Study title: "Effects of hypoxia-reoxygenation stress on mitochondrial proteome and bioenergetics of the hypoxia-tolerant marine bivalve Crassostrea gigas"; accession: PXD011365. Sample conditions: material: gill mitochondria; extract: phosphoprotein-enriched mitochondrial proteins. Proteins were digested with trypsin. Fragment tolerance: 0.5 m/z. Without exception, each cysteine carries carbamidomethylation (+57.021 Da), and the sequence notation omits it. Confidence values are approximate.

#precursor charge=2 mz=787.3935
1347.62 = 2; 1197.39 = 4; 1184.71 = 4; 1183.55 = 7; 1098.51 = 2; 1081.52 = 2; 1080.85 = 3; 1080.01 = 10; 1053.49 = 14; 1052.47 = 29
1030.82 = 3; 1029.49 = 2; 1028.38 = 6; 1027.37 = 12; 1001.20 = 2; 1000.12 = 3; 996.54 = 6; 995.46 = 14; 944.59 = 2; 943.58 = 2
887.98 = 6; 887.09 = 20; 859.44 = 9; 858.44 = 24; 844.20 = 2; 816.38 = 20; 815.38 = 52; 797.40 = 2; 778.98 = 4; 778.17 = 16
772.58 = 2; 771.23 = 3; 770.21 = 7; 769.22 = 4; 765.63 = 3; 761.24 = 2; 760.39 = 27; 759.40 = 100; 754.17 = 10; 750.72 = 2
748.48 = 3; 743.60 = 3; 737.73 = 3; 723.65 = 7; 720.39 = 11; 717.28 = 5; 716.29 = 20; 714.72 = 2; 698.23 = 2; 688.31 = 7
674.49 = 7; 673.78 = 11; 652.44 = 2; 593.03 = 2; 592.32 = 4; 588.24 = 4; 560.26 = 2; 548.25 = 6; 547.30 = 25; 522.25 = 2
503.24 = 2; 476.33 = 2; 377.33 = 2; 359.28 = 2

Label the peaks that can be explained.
[(377.33, "y3 +TTR"), (476.33, "y4 +V"), (547.30, "y5 +A"), (759.40, "y7 +PD"), (858.44, "y8 +V"), (995.46, "y9 +H"), (1052.47, "y10 +G"), (1183.55, "y11 +M"), (592.32, "y11 2+"), (673.78, "y12 2+ +Y"), (522.25, "b5"), (716.29, "b7 +GH"), (815.38, "b8 +V"), (1027.37, "b10 +PD"), (1098.51, "b11 +A"), (698.23, "b7-H2O"), (797.40, "b8-H2O"), (688.31, "a7"), (778.17, "p-H2O 2+"), (548.25, "y5 iso1"), (717.28, "b7 iso1"), (760.39, "y7 iso1"), (816.38, "b8 iso1"), (859.44, "y8 iso1"), (996.54, "y9 iso1"), (1028.38, "b10 iso1"), (1053.49, "y10 iso1"), (1184.71, "y11 iso1")]

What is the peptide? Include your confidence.
1. GAVYMGHVPDAVTTR (high)

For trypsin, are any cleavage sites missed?
Missed cleavages: none.

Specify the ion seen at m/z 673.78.
That peak, m/z 673.78, is y12 2+: the last 12 residues (YMGHVPDAVTTR), charge 2+.

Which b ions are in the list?
b5, b7, b8, b10 and b11.

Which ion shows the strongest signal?
What appears at m/z 759.40 is y7, namely the last 7 residues (PDAVTTR), charge 1+.